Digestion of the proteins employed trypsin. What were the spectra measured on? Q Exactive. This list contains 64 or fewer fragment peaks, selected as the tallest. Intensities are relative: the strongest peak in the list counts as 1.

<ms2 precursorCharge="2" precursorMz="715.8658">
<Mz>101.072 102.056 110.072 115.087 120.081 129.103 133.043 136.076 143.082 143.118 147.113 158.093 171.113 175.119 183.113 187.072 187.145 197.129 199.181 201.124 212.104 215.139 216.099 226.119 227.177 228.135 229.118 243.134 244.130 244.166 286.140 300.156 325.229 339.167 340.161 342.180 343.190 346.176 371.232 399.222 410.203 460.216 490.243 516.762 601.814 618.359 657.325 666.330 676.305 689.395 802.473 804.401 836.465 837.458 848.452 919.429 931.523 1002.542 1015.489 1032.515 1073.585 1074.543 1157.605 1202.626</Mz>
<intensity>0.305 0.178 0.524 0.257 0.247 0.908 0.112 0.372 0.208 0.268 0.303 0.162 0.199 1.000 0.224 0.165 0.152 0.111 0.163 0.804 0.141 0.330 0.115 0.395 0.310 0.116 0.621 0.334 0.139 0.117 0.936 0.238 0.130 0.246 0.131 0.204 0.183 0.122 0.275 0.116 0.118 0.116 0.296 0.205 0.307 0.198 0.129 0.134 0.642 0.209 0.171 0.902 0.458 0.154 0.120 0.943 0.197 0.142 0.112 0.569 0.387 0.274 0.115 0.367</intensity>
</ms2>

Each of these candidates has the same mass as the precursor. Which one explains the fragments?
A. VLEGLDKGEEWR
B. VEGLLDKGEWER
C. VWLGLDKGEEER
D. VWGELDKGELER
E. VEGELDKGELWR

Best fit: B
For the b and y ions, the match counts are 10 for A, 14 for B, 3 for C, 2 for D and 6 for E.

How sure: confident
Fragment assignments: 175.119 -> y1 | 919.429 -> y7 | 286.140 -> b3 | 804.401 -> y6 | 201.124 -> a2 | 676.305 -> y5 | 229.118 -> b2 | 1032.515 -> y8 | 1202.626 -> y10 | 227.177 -> internal LL | 601.814 -> y10++ | 490.243 -> y3 | 371.232 -> a4 | 143.118 -> internal GL-CO | 300.156 -> internal EGL | 516.762 -> y8++ | 171.113 -> internal GL | 102.056 -> imm E | 187.072 -> internal EG | 199.181 -> internal LL-CO | 158.093 -> y1-NH3 | 244.130 -> internal DK | 666.330 -> y11++ | 657.325 -> y11-H2O++ | 399.222 -> b4 | 460.216 -> y7++ | 1015.489 -> y8-NH3